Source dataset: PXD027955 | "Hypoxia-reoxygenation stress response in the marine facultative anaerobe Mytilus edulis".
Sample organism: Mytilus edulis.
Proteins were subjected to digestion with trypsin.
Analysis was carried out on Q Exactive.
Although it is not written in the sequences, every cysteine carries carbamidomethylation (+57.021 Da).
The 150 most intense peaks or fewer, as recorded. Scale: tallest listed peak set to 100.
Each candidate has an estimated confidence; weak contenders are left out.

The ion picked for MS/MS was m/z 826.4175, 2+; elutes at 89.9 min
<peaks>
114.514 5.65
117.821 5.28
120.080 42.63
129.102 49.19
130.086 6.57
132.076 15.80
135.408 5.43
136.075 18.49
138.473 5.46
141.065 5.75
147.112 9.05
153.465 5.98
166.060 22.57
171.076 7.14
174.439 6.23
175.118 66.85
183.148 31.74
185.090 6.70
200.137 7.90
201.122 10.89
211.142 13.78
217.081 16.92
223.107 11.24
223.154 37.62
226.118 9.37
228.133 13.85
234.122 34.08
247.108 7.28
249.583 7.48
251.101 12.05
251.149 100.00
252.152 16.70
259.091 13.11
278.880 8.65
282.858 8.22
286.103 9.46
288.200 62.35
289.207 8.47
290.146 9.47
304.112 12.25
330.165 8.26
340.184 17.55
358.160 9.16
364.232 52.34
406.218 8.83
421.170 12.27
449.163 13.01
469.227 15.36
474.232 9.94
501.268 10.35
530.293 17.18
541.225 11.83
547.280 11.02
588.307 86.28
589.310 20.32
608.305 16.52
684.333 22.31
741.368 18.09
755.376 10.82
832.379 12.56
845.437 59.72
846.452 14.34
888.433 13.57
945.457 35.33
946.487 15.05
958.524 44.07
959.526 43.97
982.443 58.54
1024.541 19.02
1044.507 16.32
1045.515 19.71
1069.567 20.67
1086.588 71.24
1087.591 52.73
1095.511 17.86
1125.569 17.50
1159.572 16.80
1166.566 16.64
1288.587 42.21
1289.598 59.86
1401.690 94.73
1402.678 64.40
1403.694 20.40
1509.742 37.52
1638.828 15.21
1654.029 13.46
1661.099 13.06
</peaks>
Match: LHLEDVLEDSPQTR 99%
Modified residues: none
Molecular formula: C70H114N20O26
Calculated monoisotopic mass: 1650.8213 Da
Mass error: -0.5 ppm
Cleavages seen: 9 of 13
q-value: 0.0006
Observed mass: 1650.820 Da
Order not fixed by the main ion series: L1-H2, E8-D9, P11-T13
Fragment annotation: 251.149 (b2), 1401.690 (y12), 588.307 (y5), 175.118 (y1), 1289.598 (y11+i), 364.232 (b3), 1288.587 (y11), 223.154 (a2), 945.457 (y8), 589.310 (y5+i), 1159.572 (y10), 252.152 (b2+i), 608.305 (b5), 832.379 (y7), 501.268 (y4), 358.160 (internal LED)